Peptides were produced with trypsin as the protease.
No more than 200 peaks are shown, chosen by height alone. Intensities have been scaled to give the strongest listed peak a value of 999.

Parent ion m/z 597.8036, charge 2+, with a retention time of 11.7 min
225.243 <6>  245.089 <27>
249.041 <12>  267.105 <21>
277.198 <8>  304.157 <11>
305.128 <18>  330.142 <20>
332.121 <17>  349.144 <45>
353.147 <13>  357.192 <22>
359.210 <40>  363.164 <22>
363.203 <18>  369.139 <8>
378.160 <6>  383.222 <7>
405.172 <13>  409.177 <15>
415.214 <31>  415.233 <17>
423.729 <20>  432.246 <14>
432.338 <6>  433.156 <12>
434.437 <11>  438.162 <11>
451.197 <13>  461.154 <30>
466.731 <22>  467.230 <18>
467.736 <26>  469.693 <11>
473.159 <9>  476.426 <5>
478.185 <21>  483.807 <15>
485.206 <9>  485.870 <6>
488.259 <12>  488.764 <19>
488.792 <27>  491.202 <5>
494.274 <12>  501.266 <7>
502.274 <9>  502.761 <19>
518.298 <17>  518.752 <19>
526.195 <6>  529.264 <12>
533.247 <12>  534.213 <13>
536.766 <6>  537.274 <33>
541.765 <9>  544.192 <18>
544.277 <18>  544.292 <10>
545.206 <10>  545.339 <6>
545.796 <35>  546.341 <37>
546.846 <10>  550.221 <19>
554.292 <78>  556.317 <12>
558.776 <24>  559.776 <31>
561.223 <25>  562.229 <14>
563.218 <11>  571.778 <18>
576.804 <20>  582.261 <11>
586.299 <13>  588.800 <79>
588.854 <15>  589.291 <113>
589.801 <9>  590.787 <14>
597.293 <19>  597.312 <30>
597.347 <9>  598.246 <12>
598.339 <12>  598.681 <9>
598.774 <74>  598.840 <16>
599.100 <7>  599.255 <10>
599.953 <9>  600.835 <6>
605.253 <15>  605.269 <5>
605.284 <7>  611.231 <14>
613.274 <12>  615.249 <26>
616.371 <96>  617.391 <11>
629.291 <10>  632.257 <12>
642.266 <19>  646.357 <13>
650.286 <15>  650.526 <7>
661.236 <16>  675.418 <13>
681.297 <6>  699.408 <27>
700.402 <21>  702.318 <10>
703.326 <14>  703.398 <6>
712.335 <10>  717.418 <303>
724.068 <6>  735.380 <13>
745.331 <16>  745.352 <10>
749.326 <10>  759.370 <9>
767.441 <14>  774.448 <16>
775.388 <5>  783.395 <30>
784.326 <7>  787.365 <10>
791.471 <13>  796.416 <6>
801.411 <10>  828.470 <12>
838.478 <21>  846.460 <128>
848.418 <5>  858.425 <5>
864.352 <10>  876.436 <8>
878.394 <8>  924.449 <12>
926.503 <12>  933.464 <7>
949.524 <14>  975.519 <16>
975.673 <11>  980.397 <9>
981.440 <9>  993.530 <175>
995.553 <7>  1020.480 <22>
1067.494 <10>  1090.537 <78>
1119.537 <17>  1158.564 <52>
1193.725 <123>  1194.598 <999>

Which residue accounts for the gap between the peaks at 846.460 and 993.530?
Peak-to-peak difference 147.070; matches phenylalanine (F), residue mass 147.068.

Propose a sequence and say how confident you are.
SNFETAIKER [almost certain]

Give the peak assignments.
m/z 304.157: y2 +ER
m/z 432.246: y3 +K
m/z 545.339: y4 +I
m/z 616.371: y5 +A
m/z 717.418: y6 +T
m/z 359.210: y6++
m/z 846.460: y7 +E
m/z 423.729: y7++
m/z 993.530: y8 +F
m/z 554.292: y9++ +N
m/z 349.144: b3 +SNF
m/z 478.185: b4 +E
m/z 650.286: b6 +TA
m/z 1020.480: b9 +IKE
m/z 415.233: y3-NH3
m/z 699.408: y6-H2O
m/z 700.402: y6-NH3
m/z 828.470: y7-H2O
m/z 415.214: y7-NH3++
m/z 975.519: y8-H2O
m/z 488.259: y8-H2O++
m/z 488.764: y8-NH3++
m/z 1090.537: y9-NH3
m/z 332.121: b3-NH3
m/z 461.154: b4-NH3
m/z 561.223: b5-H2O
m/z 632.257: b6-H2O
m/z 745.352: b7-H2O
m/z 588.800: prec-H2O++
m/z 589.291: prec-NH3++
m/z 1194.598: prec
m/z 378.160: internal FET
m/z 562.229: b5-H2O isotope

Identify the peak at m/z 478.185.
m/z 478.185 is assigned as b4, that is, the first 4 residues (SNFE), charge 1+.

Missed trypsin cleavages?
1, C-terminal to K8.

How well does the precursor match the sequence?
m/z (calc) = 597.8093; error = -9.5 ppm.